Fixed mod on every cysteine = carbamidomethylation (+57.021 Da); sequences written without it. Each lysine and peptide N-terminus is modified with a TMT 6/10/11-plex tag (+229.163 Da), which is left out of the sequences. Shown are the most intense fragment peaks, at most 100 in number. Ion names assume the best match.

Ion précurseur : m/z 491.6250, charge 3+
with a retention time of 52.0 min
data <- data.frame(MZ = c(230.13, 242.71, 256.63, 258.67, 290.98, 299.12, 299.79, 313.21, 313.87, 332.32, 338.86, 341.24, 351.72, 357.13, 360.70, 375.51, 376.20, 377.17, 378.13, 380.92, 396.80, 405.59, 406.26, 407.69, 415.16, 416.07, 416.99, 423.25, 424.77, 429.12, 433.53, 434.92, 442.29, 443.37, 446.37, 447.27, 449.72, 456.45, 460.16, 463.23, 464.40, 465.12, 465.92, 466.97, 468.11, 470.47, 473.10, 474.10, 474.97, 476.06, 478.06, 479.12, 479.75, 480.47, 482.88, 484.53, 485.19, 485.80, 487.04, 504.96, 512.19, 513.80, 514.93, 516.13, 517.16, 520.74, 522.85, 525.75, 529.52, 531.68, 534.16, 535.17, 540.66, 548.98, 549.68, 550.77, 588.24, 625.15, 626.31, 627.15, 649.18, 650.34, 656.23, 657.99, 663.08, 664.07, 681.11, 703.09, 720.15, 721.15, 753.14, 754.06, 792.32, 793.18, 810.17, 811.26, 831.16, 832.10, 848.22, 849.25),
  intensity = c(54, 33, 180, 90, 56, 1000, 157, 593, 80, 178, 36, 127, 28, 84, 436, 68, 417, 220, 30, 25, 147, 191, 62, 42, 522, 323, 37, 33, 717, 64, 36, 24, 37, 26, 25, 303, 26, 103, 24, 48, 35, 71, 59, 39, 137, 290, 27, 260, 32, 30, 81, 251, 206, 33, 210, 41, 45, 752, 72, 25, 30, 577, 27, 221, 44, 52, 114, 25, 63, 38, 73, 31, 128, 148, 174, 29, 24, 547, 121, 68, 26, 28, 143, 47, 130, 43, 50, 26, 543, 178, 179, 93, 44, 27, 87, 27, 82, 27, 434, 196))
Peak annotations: no assignments
Candidates, best first: none found

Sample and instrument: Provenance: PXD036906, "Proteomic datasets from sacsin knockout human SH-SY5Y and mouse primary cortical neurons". Sample: Mus musculus. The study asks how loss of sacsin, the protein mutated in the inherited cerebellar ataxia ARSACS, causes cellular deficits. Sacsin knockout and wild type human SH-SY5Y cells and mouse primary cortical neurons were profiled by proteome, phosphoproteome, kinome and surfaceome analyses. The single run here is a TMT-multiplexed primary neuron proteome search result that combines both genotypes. Digestion: trypsin. Tandem mass spectra were obtained by CID. Expect fragment mass errors of up to 0.5 m/z.